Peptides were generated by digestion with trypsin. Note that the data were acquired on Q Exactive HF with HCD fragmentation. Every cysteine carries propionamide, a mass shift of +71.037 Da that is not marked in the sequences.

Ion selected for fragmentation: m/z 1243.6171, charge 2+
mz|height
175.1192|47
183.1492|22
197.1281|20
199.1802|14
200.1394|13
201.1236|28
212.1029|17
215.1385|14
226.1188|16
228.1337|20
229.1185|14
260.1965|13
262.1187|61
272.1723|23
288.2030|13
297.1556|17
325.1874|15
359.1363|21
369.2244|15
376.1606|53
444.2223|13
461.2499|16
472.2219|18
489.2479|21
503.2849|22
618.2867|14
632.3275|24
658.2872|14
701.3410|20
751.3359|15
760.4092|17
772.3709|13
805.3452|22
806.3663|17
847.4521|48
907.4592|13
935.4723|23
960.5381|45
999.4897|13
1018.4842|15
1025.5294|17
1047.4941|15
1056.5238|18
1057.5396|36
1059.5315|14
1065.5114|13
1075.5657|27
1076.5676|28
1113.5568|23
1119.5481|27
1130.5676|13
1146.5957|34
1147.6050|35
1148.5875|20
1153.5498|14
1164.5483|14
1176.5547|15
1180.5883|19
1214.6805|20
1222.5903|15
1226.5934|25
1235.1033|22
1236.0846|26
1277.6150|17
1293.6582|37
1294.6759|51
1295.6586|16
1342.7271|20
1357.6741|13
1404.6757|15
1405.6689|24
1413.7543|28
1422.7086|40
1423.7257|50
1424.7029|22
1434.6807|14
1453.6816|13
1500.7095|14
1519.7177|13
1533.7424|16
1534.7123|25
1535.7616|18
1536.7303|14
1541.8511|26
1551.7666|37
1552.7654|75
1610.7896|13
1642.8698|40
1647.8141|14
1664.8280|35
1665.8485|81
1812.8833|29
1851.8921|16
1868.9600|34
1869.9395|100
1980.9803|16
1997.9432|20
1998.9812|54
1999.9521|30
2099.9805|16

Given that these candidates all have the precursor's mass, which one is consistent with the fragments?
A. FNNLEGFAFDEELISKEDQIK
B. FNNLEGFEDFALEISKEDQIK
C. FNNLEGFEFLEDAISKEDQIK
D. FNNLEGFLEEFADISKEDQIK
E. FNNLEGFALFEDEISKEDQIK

D, FNNLEGFLEEFADISKEDQIK.

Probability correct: 99%
Peak identities: {"262.1187": "b2", "376.1606": "b3", "847.4521": "y7", "960.5381": "y8", "1422.7086": "y12", "1551.7666": "y13", "1293.6582": "y11", "1057.5396": "y9-H2O", "1664.8280": "y14", "1147.6050": "y10 M+1", "1146.5957": "y10", "1868.9600": "y16", "1076.5676": "y9 M+1", "1075.5657": "y9", "1534.7123": "y13-NH3", "1405.6689": "y12-NH3", "632.3275": "y5", "935.4723": "b8", "1235.1033": "parent-NH3++", "503.2849": "y4", "805.3452": "b7-NH3", "489.2479": "b4", "359.1363": "b3-NH3", "1997.9432": "y17", "472.2219": "b4-NH3", "760.4092": "y6", "1980.9803": "y17-NH3", "1851.8921": "y16-NH3", "461.2499": "a4", "1533.7424": "y13-H2O", "1047.4941": "b9-NH3", "1404.6757": "y12-H2O", "618.2867": "b5", "1647.8141": "y14-NH3", "658.2872": "b6-NH3", "999.4897": "y17++", "260.1965": "y2"}